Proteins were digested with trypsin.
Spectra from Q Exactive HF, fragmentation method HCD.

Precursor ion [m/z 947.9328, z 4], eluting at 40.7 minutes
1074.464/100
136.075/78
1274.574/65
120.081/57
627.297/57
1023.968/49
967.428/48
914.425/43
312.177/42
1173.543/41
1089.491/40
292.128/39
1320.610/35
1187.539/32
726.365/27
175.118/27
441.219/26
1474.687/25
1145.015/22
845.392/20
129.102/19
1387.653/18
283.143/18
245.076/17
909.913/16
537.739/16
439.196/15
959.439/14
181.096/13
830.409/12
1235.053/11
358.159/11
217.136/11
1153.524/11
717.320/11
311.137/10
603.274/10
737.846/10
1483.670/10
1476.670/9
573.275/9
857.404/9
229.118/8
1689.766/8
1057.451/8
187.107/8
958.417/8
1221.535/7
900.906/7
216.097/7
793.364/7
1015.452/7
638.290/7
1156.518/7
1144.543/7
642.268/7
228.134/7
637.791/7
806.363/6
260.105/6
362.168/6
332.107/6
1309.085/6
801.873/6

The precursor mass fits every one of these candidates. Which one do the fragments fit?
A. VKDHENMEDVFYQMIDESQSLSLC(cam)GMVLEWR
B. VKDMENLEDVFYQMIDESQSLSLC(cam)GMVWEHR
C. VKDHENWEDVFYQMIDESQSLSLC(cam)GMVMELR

VKDMENLEDVFYQMIDESQSLSLC(cam)GMVWEHR, labeled B.

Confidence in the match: 0.98
Fragment ions: 1074.46: b9; 136.08: imm Y; 1274.57: y10; 120.08: imm F; 627.30: y4; 1023.97: y17 2+; 967.43: y16 2+; 914.43: y7; 312.18: y2; 1173.54: b10; 1089.49: y18 2+; 292.13: int. YQ; 1320.61: b11; 1187.54: y9; 726.37: y5; 175.12: y1; 441.22: y3; 1474.69: y12; 1145.02: y19-NH3 2+; 845.39: y14 2+; 1387.65: y11; 283.14: int. FY-CO; 245.08: int. ED; 909.91: y15 2+; 537.74: b9 2+; 439.20: int. FYQ; 959.44: b8; 830.41: b7; 1235.05: y20 2+; 358.16: int. LED; 1153.52: y19 2+; 717.32: b6; 311.14: int. FY; 603.27: b5; 737.85: y12 2+; 1483.67: b12; 857.40: y6; 229.12: int. ID; 1689.77: y14; 1057.45: b9-NH3; 958.42: y16-H2O 2+; 900.91: y15-H2O 2+; 216.10: int. SQ; 793.36: y13-NH3 2+; 1015.45: y17-NH3 2+; 638.29: y10 2+ M+1; 1156.52: b10-NH3; 228.13: int. NL; 637.79: y10 2+; 806.36: b13 2+; 260.11: int. QM; 362.17: int. DVF; 332.11: int. DES; 801.87: y13 2+